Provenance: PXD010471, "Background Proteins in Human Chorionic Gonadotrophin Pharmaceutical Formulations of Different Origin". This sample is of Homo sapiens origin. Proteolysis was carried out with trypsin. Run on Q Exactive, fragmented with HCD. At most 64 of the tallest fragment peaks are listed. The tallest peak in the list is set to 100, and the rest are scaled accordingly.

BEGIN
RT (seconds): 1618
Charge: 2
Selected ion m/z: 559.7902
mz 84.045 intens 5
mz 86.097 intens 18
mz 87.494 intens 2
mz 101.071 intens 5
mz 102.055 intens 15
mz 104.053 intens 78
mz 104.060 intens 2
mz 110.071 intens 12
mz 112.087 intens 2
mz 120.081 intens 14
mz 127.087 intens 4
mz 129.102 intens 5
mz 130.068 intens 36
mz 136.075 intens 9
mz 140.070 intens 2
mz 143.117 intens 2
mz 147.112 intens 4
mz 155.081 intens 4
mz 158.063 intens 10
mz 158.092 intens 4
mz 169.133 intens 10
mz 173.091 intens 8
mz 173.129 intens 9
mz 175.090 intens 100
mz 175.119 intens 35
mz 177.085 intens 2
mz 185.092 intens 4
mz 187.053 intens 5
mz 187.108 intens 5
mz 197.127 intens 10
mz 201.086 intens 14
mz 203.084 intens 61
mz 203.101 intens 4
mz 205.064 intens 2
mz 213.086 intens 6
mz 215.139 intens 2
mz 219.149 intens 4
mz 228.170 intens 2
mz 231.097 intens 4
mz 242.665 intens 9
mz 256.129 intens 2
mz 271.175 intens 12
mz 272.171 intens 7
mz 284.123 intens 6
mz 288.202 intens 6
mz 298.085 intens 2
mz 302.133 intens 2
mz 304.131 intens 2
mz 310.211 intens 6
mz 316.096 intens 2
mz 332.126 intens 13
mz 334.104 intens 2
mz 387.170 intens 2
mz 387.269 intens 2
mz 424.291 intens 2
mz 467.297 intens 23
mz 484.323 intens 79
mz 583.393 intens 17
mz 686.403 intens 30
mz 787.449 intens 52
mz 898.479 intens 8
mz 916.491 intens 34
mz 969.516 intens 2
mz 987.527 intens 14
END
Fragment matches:
ion	m/z
y1	175.12
y2	288.20
y3	387.27
y4	484.32
y5	583.39
y6	686.40
y7	787.45
y8	916.49
y9	987.53
b2	203.08
b3	332.13
y1-NH3	158.09
y2-NH3	271.18
y4-NH3	467.30
y8-H2O	898.48
y9-H2O	969.52
a2	175.09
a3	304.13
internal VP-CO	169.13
internal AE-CO	173.09
internal TC-H2O	187.05
internal VP	197.13
internal AE	201.09
internal ET-CO	203.10
internal TC	205.06
internal ET-H2O	213.09
internal ET	231.10
internal AET-H2O	284.12
internal AET	302.13
internal PVL	310.21
internal ETC-H2O	316.10
internal ETC	334.10
E-H2O immonium	84.05
L/I immonium	86.10
E immonium	102.06
M immonium	104.05
R-NH3 immonium	112.09
Possible sequences:
1) MAETCVPVLR - high
Molecular formula: C47H83N13O14S2 | Mass error: +3.1 ppm | Explained intensity: 81% | From protein: Uromodulin (UMOD, P07911) | Protein positions: 213-222 | Neutral mass: 1117.566 Da | Stretches of unproven order: none